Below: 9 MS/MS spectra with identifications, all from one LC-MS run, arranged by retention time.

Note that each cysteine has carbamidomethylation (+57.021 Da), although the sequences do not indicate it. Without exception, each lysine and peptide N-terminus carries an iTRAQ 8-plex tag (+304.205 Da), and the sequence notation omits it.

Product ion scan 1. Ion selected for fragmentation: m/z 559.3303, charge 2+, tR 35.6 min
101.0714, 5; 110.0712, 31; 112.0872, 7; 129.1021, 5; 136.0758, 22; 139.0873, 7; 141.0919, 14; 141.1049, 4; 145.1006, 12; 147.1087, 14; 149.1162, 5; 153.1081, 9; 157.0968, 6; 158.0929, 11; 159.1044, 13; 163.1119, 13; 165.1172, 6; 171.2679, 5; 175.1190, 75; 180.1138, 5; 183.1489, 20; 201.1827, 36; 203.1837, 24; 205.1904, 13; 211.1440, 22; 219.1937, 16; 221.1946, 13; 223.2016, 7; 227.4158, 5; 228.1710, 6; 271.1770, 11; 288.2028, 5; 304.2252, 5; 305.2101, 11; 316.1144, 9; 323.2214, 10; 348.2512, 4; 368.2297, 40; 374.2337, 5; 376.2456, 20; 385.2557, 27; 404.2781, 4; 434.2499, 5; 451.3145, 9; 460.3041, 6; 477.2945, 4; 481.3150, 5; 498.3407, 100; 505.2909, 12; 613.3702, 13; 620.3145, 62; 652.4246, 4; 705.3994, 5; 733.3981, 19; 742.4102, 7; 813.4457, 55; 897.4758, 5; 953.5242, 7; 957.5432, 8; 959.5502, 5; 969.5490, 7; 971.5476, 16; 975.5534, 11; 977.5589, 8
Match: AEDLPLR [confident]
Marked peaks:
101.0714, 5 (?); 110.0712, 31 (?); 112.0872, 7 (imm(R-NH3)); 129.1021, 5 (?); 136.0758, 22 (?); 139.0873, 7 (?); 141.0919, 14 (?); 141.1049, 4 (?); 145.1006, 12 (?); 147.1087, 14 (?); 149.1162, 5 (?); 153.1081, 9 (?); 157.0968, 6 (?); 158.0929, 11 (y(1)-NH3); 159.1044, 13 (?); 163.1119, 13 (?); 165.1172, 6 (?); 171.2679, 5 (?); 175.1190, 75 (y(1)); 180.1138, 5 (?); 183.1489, 20 (internal LP-CO); 201.1827, 36 (?); 203.1837, 24 (?); 205.1904, 13 (?); 211.1440, 22 (internal LP); 219.1937, 16 (?); 221.1946, 13 (?); 223.2016, 7 (?); 227.4158, 5 (?); 228.1710, 6 (?); 271.1770, 11 (y(2)-NH3); 288.2028, 5 (y(2)); 304.2252, 5 (?); 305.2101, 11 (cleaved tag); 316.1144, 9 (?); 323.2214, 10 (?); 348.2512, 4 (a(1)); 368.2297, 40 (y(3)-NH3); 374.2337, 5 (?); 376.2456, 20 (b(1)); 385.2557, 27 (y(3)); 404.2781, 4 (?); 434.2499, 5 (?); 451.3145, 9 (?); 460.3041, 6 (?); 477.2945, 4 (a(2)); 481.3150, 5 (y(4)-NH3); 498.3407, 100 (y(4)); 505.2909, 12 (b(2)); 613.3702, 13 (y(5)); 620.3145, 62 (b(3)); 652.4246, 4 (?); 705.3994, 5 (?); 733.3981, 19 (b(4)); 742.4102, 7 (y(6)); 813.4457, 55 (?); 897.4758, 5 (?); 953.5242, 7 (?); 957.5432, 8 (?); 959.5502, 5 (?); 969.5490, 7 (?); 971.5476, 16 (?); 975.5534, 11 (?); 977.5589, 8 (?)

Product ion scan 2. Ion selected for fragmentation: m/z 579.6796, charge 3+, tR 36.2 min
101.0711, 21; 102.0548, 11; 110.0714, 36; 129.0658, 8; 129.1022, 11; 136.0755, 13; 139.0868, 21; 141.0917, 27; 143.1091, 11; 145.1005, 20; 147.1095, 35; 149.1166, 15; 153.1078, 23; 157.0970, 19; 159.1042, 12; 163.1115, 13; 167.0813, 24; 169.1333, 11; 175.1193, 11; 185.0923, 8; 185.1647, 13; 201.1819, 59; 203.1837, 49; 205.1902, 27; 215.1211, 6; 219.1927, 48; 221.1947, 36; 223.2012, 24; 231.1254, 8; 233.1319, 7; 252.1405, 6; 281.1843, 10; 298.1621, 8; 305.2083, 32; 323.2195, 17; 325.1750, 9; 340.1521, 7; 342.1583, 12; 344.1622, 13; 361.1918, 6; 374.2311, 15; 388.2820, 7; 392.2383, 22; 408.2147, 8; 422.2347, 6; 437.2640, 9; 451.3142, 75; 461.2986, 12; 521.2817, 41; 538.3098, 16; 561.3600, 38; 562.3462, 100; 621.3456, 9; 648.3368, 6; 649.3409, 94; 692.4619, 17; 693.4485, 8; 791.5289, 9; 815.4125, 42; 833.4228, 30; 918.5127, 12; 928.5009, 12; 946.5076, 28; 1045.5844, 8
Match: SEQPSLVIQK [confident]
Marked peaks:
101.0711, 21 (imm(Q)); 102.0548, 11 (imm(E)); 110.0714, 36 (?); 129.0658, 8 (?); 129.1022, 11 (?); 136.0755, 13 (?); 139.0868, 21 (?); 141.0917, 27 (?); 143.1091, 11 (?); 145.1005, 20 (?); 147.1095, 35 (?); 149.1166, 15 (?); 153.1078, 23 (?); 157.0970, 19 (?); 159.1042, 12 (?); 163.1115, 13 (?); 167.0813, 24 (?); 169.1333, 11 (?); 175.1193, 11 (?); 185.0923, 8 (?); 185.1647, 13 (?); 201.1819, 59 (?); 203.1837, 49 (?); 205.1902, 27 (?); 215.1211, 6 (?); 219.1927, 48 (?); 221.1947, 36 (?); 223.2012, 24 (?); 231.1254, 8 (?); 233.1319, 7 (?); 252.1405, 6 (?); 281.1843, 10 (?); 298.1621, 8 (?); 305.2083, 32 (cleaved tag); 323.2195, 17 (?); 325.1750, 9 (?); 340.1521, 7 (?); 342.1583, 12 (?); 344.1622, 13 (?); 361.1918, 6 (?); 374.2311, 15 (?); 388.2820, 7 (?); 392.2383, 22 (b(1)); 408.2147, 8 (?); 422.2347, 6 (?); 437.2640, 9 (?); 451.3142, 75 (y(1)); 461.2986, 12 (?); 521.2817, 41 (b(2)); 538.3098, 16 (?); 561.3600, 38 (y(2)-H2O); 562.3462, 100 (y(2)-NH3); 621.3456, 9 (a(3)); 648.3368, 6 (?); 649.3409, 94 (b(3)); 692.4619, 17 (y(3)); 693.4485, 8 (?); 791.5289, 9 (y(4)); 815.4125, 42 (b(5)-H2O); 833.4228, 30 (b(5)); 918.5127, 12 (a(6)); 928.5009, 12 (b(6)-H2O); 946.5076, 28 (b(6)); 1045.5844, 8 (b(7))

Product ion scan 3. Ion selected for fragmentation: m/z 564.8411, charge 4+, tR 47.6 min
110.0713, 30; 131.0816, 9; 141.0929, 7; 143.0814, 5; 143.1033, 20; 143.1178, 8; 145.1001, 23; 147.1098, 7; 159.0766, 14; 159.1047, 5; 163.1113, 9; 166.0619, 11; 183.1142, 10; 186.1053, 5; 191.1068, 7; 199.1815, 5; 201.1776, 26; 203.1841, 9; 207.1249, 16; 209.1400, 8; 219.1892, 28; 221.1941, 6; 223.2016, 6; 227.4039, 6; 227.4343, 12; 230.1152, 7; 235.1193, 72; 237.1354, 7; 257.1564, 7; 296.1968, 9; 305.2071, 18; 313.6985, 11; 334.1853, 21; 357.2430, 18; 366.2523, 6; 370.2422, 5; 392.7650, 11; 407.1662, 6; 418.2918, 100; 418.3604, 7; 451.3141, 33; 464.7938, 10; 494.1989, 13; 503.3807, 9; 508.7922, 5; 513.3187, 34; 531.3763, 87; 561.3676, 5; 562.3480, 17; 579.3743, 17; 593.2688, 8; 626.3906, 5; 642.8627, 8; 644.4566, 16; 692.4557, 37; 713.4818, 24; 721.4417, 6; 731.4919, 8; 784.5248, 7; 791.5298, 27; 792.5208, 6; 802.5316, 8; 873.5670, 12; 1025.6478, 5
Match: LLLSAAVSGDPHVIQK [confident]
Marked peaks:
110.0713, 30 (imm(H)); 131.0816, 9 (internal SA-CO); 141.0929, 7 (?); 143.0814, 5 (internal AA); 143.1033, 20 (?); 143.1178, 8 (?); 145.1001, 23 (?); 147.1098, 7 (?); 159.0766, 14 (internal SA); 159.1047, 5 (?); 163.1113, 9 (?); 166.0619, 11 (?); 183.1142, 10 (?); 186.1053, 5 (?); 191.1068, 7 (?); 199.1815, 5 (?); 201.1776, 26 (?); 203.1841, 9 (?); 207.1249, 16 (?); 209.1400, 8 (internal HV-CO); 219.1892, 28 (?); 221.1941, 6 (?); 223.2016, 6 (?); 227.4039, 6 (?); 227.4343, 12 (?); 230.1152, 7 (?); 235.1193, 72 (internal PH); 237.1354, 7 (internal HV); 257.1564, 7 (?); 296.1968, 9 (?); 305.2071, 18 (?); 313.6985, 11 (?); 334.1853, 21 (internal PHV); 357.2430, 18 (?); 366.2523, 6 (?); 370.2422, 5 (?); 392.7650, 11 (?); 407.1662, 6 (internal GDPH); 418.2918, 100 (b(1)); 418.3604, 7 (?); 451.3141, 33 (y(1)); 464.7938, 10 (y(5)^2); 494.1989, 13 (?); 503.3807, 9 (a(2)); 508.7922, 5 (?); 513.3187, 34 (y(6)^2); 531.3763, 87 (b(2)); 561.3676, 5 (?); 562.3480, 17 (y(2)-NH3); 579.3743, 17 (y(2)); 593.2688, 8 (?); 626.3906, 5 (?); 642.8627, 8 (y(9)^2); 644.4566, 16 (b(3)); 692.4557, 37 (y(3)); 713.4818, 24 (b(4)-H2O); 721.4417, 6 (?); 731.4919, 8 (b(4)); 784.5248, 7 (b(5)-H2O); 791.5298, 27 (y(4)); 792.5208, 6 (?); 802.5316, 8 (b(5)); 873.5670, 12 (b(6)); 1025.6478, 5 (y(6))

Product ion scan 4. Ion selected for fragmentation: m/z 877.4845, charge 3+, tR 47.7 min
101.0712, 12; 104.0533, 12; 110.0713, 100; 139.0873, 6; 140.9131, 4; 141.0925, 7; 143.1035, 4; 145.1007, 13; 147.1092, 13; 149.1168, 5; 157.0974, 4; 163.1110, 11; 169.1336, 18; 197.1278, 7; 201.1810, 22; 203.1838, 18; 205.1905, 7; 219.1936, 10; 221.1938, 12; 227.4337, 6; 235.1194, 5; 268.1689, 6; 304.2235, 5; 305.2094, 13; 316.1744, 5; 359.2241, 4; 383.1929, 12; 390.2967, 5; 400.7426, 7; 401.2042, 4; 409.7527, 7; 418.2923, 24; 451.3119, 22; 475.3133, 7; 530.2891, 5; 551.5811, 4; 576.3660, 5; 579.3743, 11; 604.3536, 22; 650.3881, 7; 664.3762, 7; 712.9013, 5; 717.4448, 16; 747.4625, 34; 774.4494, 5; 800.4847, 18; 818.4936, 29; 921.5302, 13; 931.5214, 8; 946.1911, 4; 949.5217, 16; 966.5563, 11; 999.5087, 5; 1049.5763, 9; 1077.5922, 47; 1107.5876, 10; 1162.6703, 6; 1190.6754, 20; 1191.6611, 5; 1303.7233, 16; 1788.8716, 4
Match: LGELTMQLHPVADSSPAGAK [confident]
Marked peaks:
101.0712, 12 (imm(Q)); 104.0533, 12 (imm(M)); 110.0713, 100 (imm(H)); 139.0873, 6 (?); 140.9131, 4 (?); 141.0925, 7 (?); 143.1035, 4 (?); 145.1007, 13 (?); 147.1092, 13 (?); 149.1168, 5 (?); 157.0974, 4 (?); 163.1110, 11 (?); 169.1336, 18 (internal PV-CO); 197.1278, 7 (internal PV); 201.1810, 22 (?); 203.1838, 18 (?); 205.1905, 7 (?); 219.1936, 10 (?); 221.1938, 12 (?); 227.4337, 6 (?); 235.1194, 5 (internal HP); 268.1689, 6 (?); 304.2235, 5 (?); 305.2094, 13 (cleaved tag); 316.1744, 5 (?); 359.2241, 4 (?); 383.1929, 12 (internal PVAD); 390.2967, 5 (a(1)); 400.7426, 7 (?); 401.2042, 4 (internal GELT); 409.7527, 7 (?); 418.2923, 24 (b(1)); 451.3119, 22 (y(1)); 475.3133, 7 (b(2)); 530.2891, 5 (?); 551.5811, 4 (?); 576.3660, 5 (a(3)); 579.3743, 11 (y(3)); 604.3536, 22 (b(3)); 650.3881, 7 (?); 664.3762, 7 (b(9)^2); 712.9013, 5 (b(10)^2); 717.4448, 16 (b(4)); 747.4625, 34 (y(5)); 774.4494, 5 (?); 800.4847, 18 (b(5)-H2O); 818.4936, 29 (b(5)); 921.5302, 13 (y(7)); 931.5214, 8 (b(6)-H2O); 946.1911, 4 (?); 949.5217, 16 (b(6)); 966.5563, 11 (?); 999.5087, 5 (?); 1049.5763, 9 (?); 1077.5922, 47 (b(7)); 1107.5876, 10 (y(9)); 1162.6703, 6 (a(8)); 1190.6754, 20 (b(8)); 1191.6611, 5 (?); 1303.7233, 16 (y(11)); 1788.8716, 4 (?)

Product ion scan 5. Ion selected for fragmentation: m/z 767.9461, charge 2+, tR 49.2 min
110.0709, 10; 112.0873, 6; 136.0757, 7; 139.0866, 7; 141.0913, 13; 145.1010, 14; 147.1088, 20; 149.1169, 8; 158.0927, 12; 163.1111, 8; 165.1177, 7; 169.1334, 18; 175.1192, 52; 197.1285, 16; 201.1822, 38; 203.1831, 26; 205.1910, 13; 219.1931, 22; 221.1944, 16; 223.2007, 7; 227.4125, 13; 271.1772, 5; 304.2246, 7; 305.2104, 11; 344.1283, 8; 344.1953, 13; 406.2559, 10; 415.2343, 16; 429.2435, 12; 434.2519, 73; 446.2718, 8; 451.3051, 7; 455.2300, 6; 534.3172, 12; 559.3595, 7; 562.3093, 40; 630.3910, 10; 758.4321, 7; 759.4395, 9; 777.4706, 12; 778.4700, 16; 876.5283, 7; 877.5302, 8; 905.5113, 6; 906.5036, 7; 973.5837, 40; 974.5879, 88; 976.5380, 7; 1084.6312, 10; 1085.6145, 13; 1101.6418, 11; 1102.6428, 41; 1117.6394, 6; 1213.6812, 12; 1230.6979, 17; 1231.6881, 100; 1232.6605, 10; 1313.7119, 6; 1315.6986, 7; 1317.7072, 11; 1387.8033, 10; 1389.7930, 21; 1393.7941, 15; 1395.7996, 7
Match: EQPVFALTGLR [confident]
Marked peaks:
110.0709, 10 (?); 112.0873, 6 (imm(R-NH3)); 136.0757, 7 (?); 139.0866, 7 (?); 141.0913, 13 (?); 145.1010, 14 (?); 147.1088, 20 (?); 149.1169, 8 (?); 158.0927, 12 (y(1)-NH3); 163.1111, 8 (?); 165.1177, 7 (?); 169.1334, 18 (?); 175.1192, 52 (y(1)); 197.1285, 16 (?); 201.1822, 38 (?); 203.1831, 26 (?); 205.1910, 13 (?); 219.1931, 22 (?); 221.1944, 16 (?); 223.2007, 7 (?); 227.4125, 13 (?); 271.1772, 5 (y(2)-NH3); 304.2246, 7 (?); 305.2104, 11 (cleaved tag); 344.1283, 8 (?); 344.1953, 13 (internal PVF); 406.2559, 10 (a(1)); 415.2343, 16 (internal PVFA); 429.2435, 12 (y(4)-NH3); 434.2519, 73 (b(1)); 446.2718, 8 (y(4)); 451.3051, 7 (?); 455.2300, 6 (?); 534.3172, 12 (a(2)); 559.3595, 7 (y(5)); 562.3093, 40 (b(2)); 630.3910, 10 (y(6)); 758.4321, 7 (b(4)); 759.4395, 9 (precursor-NH3^2); 777.4706, 12 (y(7)); 778.4700, 16 (?); 876.5283, 7 (y(8)); 877.5302, 8 (?); 905.5113, 6 (b(5)); 906.5036, 7 (?); 973.5837, 40 (y(9)); 974.5879, 88 (?); 976.5380, 7 (b(6)); 1084.6312, 10 (y(10)-NH3); 1085.6145, 13 (?); 1101.6418, 11 (y(10)); 1102.6428, 41 (?); 1117.6394, 6 (?); 1213.6812, 12 (?); 1230.6979, 17 (?); 1231.6881, 100 (?); 1232.6605, 10 (?); 1313.7119, 6 (?); 1315.6986, 7 (?); 1317.7072, 11 (?); 1387.8033, 10 (?); 1389.7930, 21 (?); 1393.7941, 15 (?); 1395.7996, 7 (?)

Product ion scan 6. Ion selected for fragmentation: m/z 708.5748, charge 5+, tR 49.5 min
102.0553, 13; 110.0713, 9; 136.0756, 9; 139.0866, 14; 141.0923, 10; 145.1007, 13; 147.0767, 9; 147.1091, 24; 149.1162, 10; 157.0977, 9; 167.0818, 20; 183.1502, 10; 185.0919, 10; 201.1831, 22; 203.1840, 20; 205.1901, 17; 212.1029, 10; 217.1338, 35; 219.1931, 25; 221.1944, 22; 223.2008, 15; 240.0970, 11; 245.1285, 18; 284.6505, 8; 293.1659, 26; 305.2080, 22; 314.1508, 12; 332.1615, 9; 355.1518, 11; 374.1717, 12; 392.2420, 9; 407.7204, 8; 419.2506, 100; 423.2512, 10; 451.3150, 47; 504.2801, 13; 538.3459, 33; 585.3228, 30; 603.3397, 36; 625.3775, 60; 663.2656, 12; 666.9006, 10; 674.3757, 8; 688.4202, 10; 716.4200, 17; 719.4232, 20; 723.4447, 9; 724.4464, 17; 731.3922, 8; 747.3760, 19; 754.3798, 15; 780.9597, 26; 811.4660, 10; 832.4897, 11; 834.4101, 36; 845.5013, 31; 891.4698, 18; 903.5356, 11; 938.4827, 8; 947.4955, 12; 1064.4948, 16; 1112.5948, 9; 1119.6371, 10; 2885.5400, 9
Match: NPSLPSKLDPFESSDPFSSSSVSSK [fairly confident]
Marked peaks:
102.0553, 13 (imm(E)); 110.0713, 9 (?); 136.0756, 9 (?); 139.0866, 14 (?); 141.0923, 10 (?); 145.1007, 13 (?); 147.0767, 9 (?); 147.1091, 24 (?); 149.1162, 10 (?); 157.0977, 9 (?); 167.0818, 20 (?); 183.1502, 10 (?); 185.0919, 10 (?); 201.1831, 22 (?); 203.1840, 20 (?); 205.1901, 17 (?); 212.1029, 10 (?); 217.1338, 35 (?); 219.1931, 25 (?); 221.1944, 22 (?); 223.2008, 15 (?); 240.0970, 11 (?); 245.1285, 18 (?); 284.6505, 8 (?); 293.1659, 26 (?); 305.2080, 22 (cleaved tag); 314.1508, 12 (?); 332.1615, 9 (?); 355.1518, 11 (?); 374.1717, 12 (?); 392.2420, 9 (?); 407.7204, 8 (?); 419.2506, 100 (b(1)); 423.2512, 10 (?); 451.3150, 47 (y(1)); 504.2801, 13 (?); 538.3459, 33 (y(2)); 585.3228, 30 (b(3)-H2O); 603.3397, 36 (b(3)); 625.3775, 60 (y(3)); 663.2656, 12 (?); 666.9006, 10 (b(7)^2); 674.3757, 8 (?); 688.4202, 10 (a(4)); 716.4200, 17 (b(4)); 719.4232, 20 (?); 723.4447, 9 (b(8)^2); 724.4464, 17 (y(4)); 731.3922, 8 (?); 747.3760, 19 (?); 754.3798, 15 (?); 780.9597, 26 (b(9)^2); 811.4660, 10 (?); 832.4897, 11 (?); 834.4101, 36 (?); 845.5013, 31 (internal PSKLD); 891.4698, 18 (?); 903.5356, 11 (?); 938.4827, 8 (?); 947.4955, 12 (?); 1064.4948, 16 (?); 1112.5948, 9 (?); 1119.6371, 10 (?); 2885.5400, 9 (?)

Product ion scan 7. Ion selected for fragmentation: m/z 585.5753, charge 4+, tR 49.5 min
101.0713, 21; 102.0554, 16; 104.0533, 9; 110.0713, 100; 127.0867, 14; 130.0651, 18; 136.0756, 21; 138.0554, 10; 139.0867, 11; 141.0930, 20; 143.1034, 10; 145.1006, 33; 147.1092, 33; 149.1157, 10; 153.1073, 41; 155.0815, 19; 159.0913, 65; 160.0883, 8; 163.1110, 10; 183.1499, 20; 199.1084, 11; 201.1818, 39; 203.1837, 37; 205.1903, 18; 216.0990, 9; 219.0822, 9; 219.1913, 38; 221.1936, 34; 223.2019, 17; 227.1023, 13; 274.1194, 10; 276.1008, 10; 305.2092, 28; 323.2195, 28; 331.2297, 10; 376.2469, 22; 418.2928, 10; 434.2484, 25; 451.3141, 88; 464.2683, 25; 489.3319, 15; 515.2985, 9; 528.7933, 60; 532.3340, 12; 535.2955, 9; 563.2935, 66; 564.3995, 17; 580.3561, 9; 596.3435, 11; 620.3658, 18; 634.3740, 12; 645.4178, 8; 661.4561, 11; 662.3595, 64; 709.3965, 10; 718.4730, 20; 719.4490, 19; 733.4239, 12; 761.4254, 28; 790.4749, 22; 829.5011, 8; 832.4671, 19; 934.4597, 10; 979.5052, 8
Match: EEVVAM[Oxidation]QSWLQGPLK [confident]
Marked peaks:
101.0713, 21 (imm(Q)); 102.0554, 16 (imm(E)); 104.0533, 9 (imm(M)); 110.0713, 100 (?); 127.0867, 14 (?); 130.0651, 18 (?); 136.0756, 21 (?); 138.0554, 10 (?); 139.0867, 11 (?); 141.0930, 20 (?); 143.1034, 10 (?); 145.1006, 33 (?); 147.1092, 33 (?); 149.1157, 10 (?); 153.1073, 41 (?); 155.0815, 19 (?); 159.0913, 65 (imm(W)); 160.0883, 8 (?); 163.1110, 10 (?); 183.1499, 20 (?); 199.1084, 11 (?); 201.1818, 39 (?); 203.1837, 37 (?); 205.1903, 18 (?); 216.0990, 9 (?); 219.0822, 9 (?); 219.1913, 38 (?); 221.1936, 34 (?); 223.2019, 17 (?); 227.1023, 13 (?); 274.1194, 10 (?); 276.1008, 10 (?); 305.2092, 28 (cleaved tag); 323.2195, 28 (?); 331.2297, 10 (y(3)^2); 376.2469, 22 (?); 418.2928, 10 (?); 434.2484, 25 (b(1)); 451.3141, 88 (y(1)); 464.2683, 25 (?); 489.3319, 15 (?); 515.2985, 9 (?); 528.7933, 60 (?); 532.3340, 12 (?); 535.2955, 9 (a(2)); 563.2935, 66 (b(2)); 564.3995, 17 (y(2)); 580.3561, 9 (?); 596.3435, 11 (?); 620.3658, 18 (?); 634.3740, 12 (a(3)); 645.4178, 8 (?); 661.4561, 11 (y(3)); 662.3595, 64 (b(3)); 709.3965, 10 (?); 718.4730, 20 (y(4)); 719.4490, 19 (?); 733.4239, 12 (?); 761.4254, 28 (b(4)); 790.4749, 22 (?); 829.5011, 8 (y(5)-NH3); 832.4671, 19 (b(5)); 934.4597, 10 (?); 979.5052, 8 (b(6))

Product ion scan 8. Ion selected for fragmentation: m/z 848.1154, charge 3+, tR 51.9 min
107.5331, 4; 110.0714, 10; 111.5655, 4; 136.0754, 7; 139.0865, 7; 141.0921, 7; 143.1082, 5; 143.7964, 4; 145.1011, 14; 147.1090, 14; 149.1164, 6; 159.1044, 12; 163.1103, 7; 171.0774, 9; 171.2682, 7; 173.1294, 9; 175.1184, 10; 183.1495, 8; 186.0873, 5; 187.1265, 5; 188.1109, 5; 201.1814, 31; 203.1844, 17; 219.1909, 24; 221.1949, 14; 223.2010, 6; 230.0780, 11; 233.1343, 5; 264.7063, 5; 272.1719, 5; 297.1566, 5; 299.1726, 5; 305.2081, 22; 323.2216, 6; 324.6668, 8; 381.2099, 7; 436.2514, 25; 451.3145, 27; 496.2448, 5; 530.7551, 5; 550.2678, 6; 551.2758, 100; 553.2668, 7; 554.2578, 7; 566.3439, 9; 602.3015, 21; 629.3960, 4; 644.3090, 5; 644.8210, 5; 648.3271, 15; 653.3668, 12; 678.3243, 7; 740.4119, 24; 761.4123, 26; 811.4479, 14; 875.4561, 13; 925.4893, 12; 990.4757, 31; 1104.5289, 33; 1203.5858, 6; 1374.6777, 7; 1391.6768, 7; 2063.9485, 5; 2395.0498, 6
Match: MDPLNDNVTSLLNASSDK [confident]
Marked peaks:
107.5331, 4 (?); 110.0714, 10 (?); 111.5655, 4 (?); 136.0754, 7 (?); 139.0865, 7 (?); 141.0921, 7 (?); 143.1082, 5 (?); 143.7964, 4 (?); 145.1011, 14 (?); 147.1090, 14 (?); 149.1164, 6 (?); 159.1044, 12 (?); 163.1103, 7 (?); 171.0774, 9 (?); 171.2682, 7 (?); 173.1294, 9 (?); 175.1184, 10 (?); 183.1495, 8 (?); 186.0873, 5 (internal NA); 187.1265, 5 (?); 188.1109, 5 (?); 201.1814, 31 (?); 203.1844, 17 (?); 219.1909, 24 (?); 221.1949, 14 (?); 223.2010, 6 (?); 230.0780, 11 (internal ND); 233.1343, 5 (?); 264.7063, 5 (?); 272.1719, 5 (?); 297.1566, 5 (?); 299.1726, 5 (internal LNA); 305.2081, 22 (?); 323.2216, 6 (?); 324.6668, 8 (?); 381.2099, 7 (?); 436.2514, 25 (b(1)); 451.3145, 27 (y(1)); 496.2448, 5 (?); 530.7551, 5 (?); 550.2678, 6 (?); 551.2758, 100 (b(2)); 553.2668, 7 (?); 554.2578, 7 (internal PLNDN); 566.3439, 9 (y(2)); 602.3015, 21 (?); 629.3960, 4 (?); 644.3090, 5 (?); 644.8210, 5 (?); 648.3271, 15 (b(3)); 653.3668, 12 (y(3)); 678.3243, 7 (?); 740.4119, 24 (y(4)); 761.4123, 26 (b(4)); 811.4479, 14 (y(5)); 875.4561, 13 (b(5)); 925.4893, 12 (y(6)); 990.4757, 31 (b(6)); 1104.5289, 33 (b(7)); 1203.5858, 6 (b(8)); 1374.6777, 7 (b(10)-NH3); 1391.6768, 7 (b(10)); 2063.9485, 5 (?); 2395.0498, 6 (?)

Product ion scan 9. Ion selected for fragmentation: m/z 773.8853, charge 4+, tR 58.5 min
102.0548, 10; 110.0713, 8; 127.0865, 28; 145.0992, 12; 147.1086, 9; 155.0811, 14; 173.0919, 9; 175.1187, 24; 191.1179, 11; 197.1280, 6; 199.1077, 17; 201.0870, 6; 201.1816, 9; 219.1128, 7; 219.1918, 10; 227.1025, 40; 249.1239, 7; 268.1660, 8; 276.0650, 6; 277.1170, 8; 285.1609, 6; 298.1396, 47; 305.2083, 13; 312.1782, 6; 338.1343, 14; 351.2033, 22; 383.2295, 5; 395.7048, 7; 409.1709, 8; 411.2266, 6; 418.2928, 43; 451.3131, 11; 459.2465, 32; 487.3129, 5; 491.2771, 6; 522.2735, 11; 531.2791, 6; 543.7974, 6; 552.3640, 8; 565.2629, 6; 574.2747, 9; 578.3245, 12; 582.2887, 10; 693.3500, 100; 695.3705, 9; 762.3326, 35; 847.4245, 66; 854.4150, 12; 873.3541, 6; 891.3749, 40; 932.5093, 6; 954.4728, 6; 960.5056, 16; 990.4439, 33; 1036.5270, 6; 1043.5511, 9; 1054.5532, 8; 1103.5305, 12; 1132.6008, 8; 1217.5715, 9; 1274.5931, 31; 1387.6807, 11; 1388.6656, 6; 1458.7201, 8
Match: ICDPGLTAFEPEALGNLVEGMDFHR [confident]
Marked peaks:
102.0548, 10 (imm(E)); 110.0713, 8 (imm(H)); 127.0865, 28 (internal PG-CO); 145.0992, 12 (?); 147.1086, 9 (?); 155.0811, 14 (internal PG); 173.0919, 9 (internal TA); 175.1187, 24 (y(1)); 191.1179, 11 (internal AF-CO); 197.1280, 6 (?); 199.1077, 17 (internal EP-CO); 201.0870, 6 (internal EA); 201.1816, 9 (?); 219.1128, 7 (internal AF); 219.1918, 10 (?); 227.1025, 40 (internal EP); 249.1239, 7 (internal FE-CO); 268.1660, 8 (internal PGL); 276.0650, 6 (internal CD); 277.1170, 8 (internal FE); 285.1609, 6 (?); 298.1396, 47 (internal PEA); 305.2083, 13 (?); 312.1782, 6 (y(2)); 338.1343, 14 (?); 351.2033, 22 (?); 383.2295, 5 (?); 395.7048, 7 (?); 409.1709, 8 (?); 411.2266, 6 (internal PEAL); 418.2928, 43 (b(1)); 451.3131, 11 (?); 459.2465, 32 (y(3)); 487.3129, 5 (?); 491.2771, 6 (?); 522.2735, 11 (?); 531.2791, 6 (?); 543.7974, 6 (?); 552.3640, 8 (?); 565.2629, 6 (?); 574.2747, 9 (y(4)); 578.3245, 12 (b(2)); 582.2887, 10 (internal PEALGN); 693.3500, 100 (b(3)); 695.3705, 9 (?); 762.3326, 35 (y(6)); 847.4245, 66 (b(5)); 854.4150, 12 (?); 873.3541, 6 (y(7)-H2O); 891.3749, 40 (y(7)); 932.5093, 6 (?); 954.4728, 6 (?); 960.5056, 16 (b(6)); 990.4439, 33 (y(8)); 1036.5270, 6 (?); 1043.5511, 9 (b(7)-H2O); 1054.5532, 8 (?); 1103.5305, 12 (y(9)); 1132.6008, 8 (b(8)); 1217.5715, 9 (y(10)); 1274.5931, 31 (y(11)); 1387.6807, 11 (y(12)); 1388.6656, 6 (?); 1458.7201, 8 (y(13))

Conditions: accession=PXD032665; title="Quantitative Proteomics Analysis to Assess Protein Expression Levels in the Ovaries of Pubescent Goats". The biological source of the sample is Capra hircus. Sample details: strain: Anhui white goat; material: ovary; itraq mix: prepubertal and pubertal ovaries. Peptides were generated by digestion with trypsin. Data acquired on Q Exactive HF.